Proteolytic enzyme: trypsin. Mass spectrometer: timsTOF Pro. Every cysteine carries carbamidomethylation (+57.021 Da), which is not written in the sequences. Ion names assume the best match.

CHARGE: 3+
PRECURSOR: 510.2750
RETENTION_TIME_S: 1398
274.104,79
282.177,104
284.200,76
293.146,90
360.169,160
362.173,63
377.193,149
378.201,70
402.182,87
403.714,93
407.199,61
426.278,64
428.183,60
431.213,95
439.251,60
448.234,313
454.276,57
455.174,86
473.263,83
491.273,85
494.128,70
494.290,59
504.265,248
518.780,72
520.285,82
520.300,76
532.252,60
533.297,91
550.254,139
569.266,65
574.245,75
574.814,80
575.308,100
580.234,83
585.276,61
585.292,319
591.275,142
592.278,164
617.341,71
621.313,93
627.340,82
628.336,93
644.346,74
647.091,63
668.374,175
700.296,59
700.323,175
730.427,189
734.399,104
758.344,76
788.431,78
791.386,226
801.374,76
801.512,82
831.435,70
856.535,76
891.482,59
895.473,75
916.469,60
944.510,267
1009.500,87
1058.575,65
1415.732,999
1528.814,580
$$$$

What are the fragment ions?
y3 377.193; y4 448.234; y5 585.292; y5(2+) 293.146; y6 700.323; y12 1415.732; b4 520.285; b5 617.341; b6 730.427; b8 944.510; y3-NH3 360.169; y4-NH3 431.213; y10-NH3(2+) 574.814; p-H2O(3+) 504.265; p 1528.814; int(SRPI) 454.276; int(DHAM) 455.174

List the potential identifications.
LYSRPIVDHAMAR
Certainty: high
Other possibilities: none in contention

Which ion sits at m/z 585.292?
Identity of m/z 585.292: y5 - the last 5 residues (HAMAR), charge 1+.